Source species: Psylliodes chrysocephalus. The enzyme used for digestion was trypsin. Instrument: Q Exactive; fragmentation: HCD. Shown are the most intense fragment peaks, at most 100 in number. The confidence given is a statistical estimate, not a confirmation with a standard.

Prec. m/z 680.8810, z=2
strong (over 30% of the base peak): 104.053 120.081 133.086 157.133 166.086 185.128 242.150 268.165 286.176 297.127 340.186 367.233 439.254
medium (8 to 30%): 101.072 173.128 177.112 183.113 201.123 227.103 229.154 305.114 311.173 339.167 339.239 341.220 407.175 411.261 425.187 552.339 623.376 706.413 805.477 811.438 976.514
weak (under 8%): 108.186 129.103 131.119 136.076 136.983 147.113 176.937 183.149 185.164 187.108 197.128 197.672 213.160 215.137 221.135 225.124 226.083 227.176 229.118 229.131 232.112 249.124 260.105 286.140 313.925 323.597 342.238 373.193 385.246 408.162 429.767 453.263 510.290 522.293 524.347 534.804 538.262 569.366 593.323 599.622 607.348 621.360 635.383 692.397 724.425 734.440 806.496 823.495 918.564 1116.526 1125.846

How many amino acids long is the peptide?
12 residues.

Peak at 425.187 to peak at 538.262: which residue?
The residue mass of leucine or isoleucine (L/I) is 113.084, which matches the gap of 113.075.

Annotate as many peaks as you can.
- 166.09: y1 +F
- 297.13: y2 +M
- 425.19: y3 +Q
- 538.26: y4 +L
- 976.51: y8
- 185.13: b2 +AL
- 286.18: b3 +T
- 385.25: b4 +V
- 724.43: b7 +PEL
- 823.50: b8 +V
- 407.18: y3-H2O
- 408.16: y3-NH3
- 268.17: b3-H2O
- 367.23: b4-H2O
- 593.32: b6-H2O
- 706.41: b7-H2O
- 805.48: b8-H2O
- 918.56: b9-H2O
- 157.13: a2
- 173.13: int. TV-CO
- 183.11: int. TV-H2O
- 185.16: int. LV-CO
- 197.13: int. VP
- 201.12: int. TV
- 213.16: int. LV
- 215.14: int. LT
- 227.10: int. PE
- 232.11: int. QM-CO
- 242.15: int. LQ
- 260.11: int. QM
- 340.19: int. PEL
- 341.22: int. VLQ
- 373.19: int. LQM
- 411.26: int. LTVP
- 439.25: int. VPEL
- 552.34: int. PELVL
- 101.07: immonium Q
- 104.05: immonium M
- 120.08: immonium F

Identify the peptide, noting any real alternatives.
ALTVPELVLQMF
Confidence: 0.99

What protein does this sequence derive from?
Tubulin beta chain (PSYICH_LOCUS1934, A0A9P0G891), residues 283 to 294.